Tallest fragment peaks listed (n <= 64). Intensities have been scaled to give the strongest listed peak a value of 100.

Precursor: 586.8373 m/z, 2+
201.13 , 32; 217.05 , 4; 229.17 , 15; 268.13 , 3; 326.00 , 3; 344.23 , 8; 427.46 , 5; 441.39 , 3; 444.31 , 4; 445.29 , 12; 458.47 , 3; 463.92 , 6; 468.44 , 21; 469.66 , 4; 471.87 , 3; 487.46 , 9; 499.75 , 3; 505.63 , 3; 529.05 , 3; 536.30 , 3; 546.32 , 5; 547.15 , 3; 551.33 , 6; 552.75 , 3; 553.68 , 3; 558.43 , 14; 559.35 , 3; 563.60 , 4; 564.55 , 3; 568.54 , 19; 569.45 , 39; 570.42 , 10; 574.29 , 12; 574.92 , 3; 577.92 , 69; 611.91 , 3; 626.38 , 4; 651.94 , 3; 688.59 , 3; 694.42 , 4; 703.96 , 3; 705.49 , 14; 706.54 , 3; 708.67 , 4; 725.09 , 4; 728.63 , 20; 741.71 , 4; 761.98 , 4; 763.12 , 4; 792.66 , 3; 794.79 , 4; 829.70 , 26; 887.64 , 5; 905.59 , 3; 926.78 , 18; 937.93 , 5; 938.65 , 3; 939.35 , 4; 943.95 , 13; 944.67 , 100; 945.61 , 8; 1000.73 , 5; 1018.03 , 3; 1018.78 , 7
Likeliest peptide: DIDTFISLLK(+8)
Confidence in the match: firm, 99%
Modified residues: a heavy SILAC label on K10; Calculated monoisotopic mass: 1171.6580 Da; Precursor error: +1.8 ppm; Share of listed intensity explained: 58%; Bonds covered: 6 of 9; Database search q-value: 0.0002; Source protein: Acetolactate synthase (ilvB, A0A0H3K9N7); Species: Staphylococcus aureus; Neutral mass: 1171.660 Da
Assignments: 944.67 = y8, 577.92 = precursor-H2O 2+, 201.13 = a2, 829.70 = y7, 468.44 = y4, 728.63 = y6, 229.17 = b2, 705.49 = b6, 574.29 = b5-H2O, 445.29 = b4, 945.61 = y8 isotope, 344.23 = b3, 1018.78 = b9, 887.64 = b8-H2O, 1000.73 = b9-H2O, 563.60 = y5-H2O, 706.54 = b6 isotope, 905.59 = b8

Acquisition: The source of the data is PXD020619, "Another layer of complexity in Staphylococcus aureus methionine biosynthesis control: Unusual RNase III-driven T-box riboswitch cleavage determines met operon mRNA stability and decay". Taxonomy: Staphylococcus aureus subsp. aureus str. Newman. The peptides come from proteins digested with trypsin. Fragment ions were generated by CID. Fragments were measured at unit resolution, so match them within 0.5 m/z.